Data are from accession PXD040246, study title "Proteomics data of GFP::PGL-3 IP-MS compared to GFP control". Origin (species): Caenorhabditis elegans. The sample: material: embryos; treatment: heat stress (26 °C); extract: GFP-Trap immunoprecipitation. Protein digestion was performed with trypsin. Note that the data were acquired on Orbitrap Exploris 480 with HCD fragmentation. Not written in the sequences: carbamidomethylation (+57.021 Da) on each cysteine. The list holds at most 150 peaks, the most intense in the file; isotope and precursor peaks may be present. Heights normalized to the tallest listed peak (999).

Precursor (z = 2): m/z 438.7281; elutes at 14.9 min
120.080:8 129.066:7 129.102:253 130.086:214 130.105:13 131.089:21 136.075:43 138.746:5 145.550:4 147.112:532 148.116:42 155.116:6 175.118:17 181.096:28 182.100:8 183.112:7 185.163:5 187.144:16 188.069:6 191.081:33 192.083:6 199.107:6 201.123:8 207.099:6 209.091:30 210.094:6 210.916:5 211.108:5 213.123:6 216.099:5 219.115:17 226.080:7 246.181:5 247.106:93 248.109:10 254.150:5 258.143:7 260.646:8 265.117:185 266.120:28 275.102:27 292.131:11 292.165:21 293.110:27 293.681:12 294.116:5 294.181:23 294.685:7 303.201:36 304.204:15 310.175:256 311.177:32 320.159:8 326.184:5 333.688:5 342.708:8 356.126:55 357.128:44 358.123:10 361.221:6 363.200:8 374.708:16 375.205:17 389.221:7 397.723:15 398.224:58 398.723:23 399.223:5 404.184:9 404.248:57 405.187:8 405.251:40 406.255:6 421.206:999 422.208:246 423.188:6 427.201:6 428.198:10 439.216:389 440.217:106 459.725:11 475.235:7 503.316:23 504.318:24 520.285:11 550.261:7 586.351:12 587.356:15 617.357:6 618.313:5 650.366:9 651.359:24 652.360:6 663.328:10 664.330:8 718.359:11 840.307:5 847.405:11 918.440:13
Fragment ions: 147.11 (y(1)), 246.18 (y(2)), 303.20 (y(3)), 404.25 (y(4)), 503.32 (y(5)), 650.37 (y(6)), 129.10 (y(1)-H2O), 130.09 (y(1)-NH3), 209.09 (b(2)-H2O), 356.13 (b(3)-H2O), 199.11 (a(2)), 258.14 (VTG internal), 130.11 (y(1)-H2O 13C), 131.09 (y(1)-NH3 13C), 148.12 (y(1) 13C), 210.09 (b(2)-H2O 13C), 304.20 (y(3) 13C)
Proposed sequence: EPM(ox)VTGVK, 99%
Modifications: oxidation on M3
Bonds covered: 6 of 7
Protein: ATP synthase subunit alpha, mitochondrial (atp-1, Q9XXK1)
Location: 172-179
Taxon: Caenorhabditis elegans
Residues whose order the peaks leave open: E1-P2